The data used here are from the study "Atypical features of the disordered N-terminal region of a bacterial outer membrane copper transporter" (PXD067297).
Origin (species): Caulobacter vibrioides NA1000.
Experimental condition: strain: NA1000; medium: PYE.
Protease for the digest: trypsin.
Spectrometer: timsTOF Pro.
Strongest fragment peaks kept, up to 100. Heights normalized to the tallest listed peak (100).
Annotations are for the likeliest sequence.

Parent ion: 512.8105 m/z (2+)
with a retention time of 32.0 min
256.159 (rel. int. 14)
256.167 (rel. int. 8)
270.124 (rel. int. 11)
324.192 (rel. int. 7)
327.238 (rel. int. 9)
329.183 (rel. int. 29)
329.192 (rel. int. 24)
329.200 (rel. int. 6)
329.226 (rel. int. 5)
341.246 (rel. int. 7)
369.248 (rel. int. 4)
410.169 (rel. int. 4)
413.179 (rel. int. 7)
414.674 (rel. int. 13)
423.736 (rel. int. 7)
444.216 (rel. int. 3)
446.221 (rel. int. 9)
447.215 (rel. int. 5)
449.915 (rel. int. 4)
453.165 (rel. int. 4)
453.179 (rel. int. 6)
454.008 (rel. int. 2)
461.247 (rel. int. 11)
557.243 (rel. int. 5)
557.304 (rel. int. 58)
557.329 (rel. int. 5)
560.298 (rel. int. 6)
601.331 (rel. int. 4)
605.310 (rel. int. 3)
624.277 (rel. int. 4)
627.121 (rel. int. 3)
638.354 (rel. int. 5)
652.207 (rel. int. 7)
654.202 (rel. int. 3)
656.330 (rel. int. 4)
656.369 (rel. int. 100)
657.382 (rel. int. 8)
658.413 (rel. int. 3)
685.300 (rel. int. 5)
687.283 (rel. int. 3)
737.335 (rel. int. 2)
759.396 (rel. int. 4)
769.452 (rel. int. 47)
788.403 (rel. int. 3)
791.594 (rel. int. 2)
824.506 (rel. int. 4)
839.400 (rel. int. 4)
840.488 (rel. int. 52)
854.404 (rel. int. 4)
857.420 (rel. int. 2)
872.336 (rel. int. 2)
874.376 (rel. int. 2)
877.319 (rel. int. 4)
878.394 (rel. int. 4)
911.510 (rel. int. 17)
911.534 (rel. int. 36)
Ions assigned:
329.192  y3
444.216  y4
557.304  y5
656.369  y6
769.452  y7
840.488  y8
911.534  y9
256.167  b3
369.248  b4
638.354  y6-H2O
Assignment: IAAIVIDGPR
Conf.: very strong, 99%
Elemental formula: C46H81N13O13 | Monoisotopic mass: 1023.6077 Da | Share of listed intensity explained: 55% | Taxon: Caulobacter vibrioides | Observed mass: 1023.606 Da | Stretches of unproven order: G8-R10